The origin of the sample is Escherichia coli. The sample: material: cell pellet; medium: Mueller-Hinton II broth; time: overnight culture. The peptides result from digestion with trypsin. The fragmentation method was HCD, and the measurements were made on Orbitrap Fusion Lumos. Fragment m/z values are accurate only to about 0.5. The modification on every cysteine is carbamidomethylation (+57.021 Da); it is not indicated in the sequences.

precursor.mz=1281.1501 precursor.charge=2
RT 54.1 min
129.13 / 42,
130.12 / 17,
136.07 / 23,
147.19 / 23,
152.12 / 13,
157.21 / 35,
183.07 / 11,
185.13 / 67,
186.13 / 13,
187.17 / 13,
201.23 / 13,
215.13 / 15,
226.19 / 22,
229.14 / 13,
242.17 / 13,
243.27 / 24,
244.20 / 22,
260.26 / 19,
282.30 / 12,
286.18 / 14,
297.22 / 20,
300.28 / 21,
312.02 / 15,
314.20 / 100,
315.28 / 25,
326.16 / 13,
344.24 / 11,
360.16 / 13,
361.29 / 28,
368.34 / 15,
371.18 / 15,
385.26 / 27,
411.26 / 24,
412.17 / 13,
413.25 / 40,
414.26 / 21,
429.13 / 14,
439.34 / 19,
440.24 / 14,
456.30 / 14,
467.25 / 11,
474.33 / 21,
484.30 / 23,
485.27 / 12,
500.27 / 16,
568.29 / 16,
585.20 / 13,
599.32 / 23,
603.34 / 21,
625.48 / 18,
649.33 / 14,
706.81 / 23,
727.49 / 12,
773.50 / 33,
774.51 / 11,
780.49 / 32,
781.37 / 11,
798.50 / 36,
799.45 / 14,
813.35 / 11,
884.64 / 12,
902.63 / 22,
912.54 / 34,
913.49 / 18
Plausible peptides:
#1 ALEVADKANPDM(ox)SAMVEGIELTLK	0.55
#2 ALEVADKANPDMSAM(ox)VEGIELTLK	0.45
The doubt is over which residue is modified.
Protein's organism: Escherichia coli | Neutral mass: 2560.286 Da
Ions assigned (best match): 147.19 -> y1, 260.26 -> y2, 361.29 -> y3, 474.33 -> y4, 603.34 -> y5, 773.50 -> y7, 902.63 -> y8, 185.13 -> b2, 314.20 -> b3, 413.25 -> b4, 484.30 -> b5, 599.32 -> b6, 727.49 -> b7, 798.50 -> b8, 912.54 -> b9, 129.13 -> y1-H2O, 242.17 -> y2-H2O, 344.24 -> y3-NH3, 780.49 -> b8-H2O, 157.21 -> a2, 286.18 -> a3, 385.26 -> a4, 456.30 -> a5 or y4-H2O, 774.51 -> y7 13C, 799.45 -> b8 13C, 913.49 -> b9 13C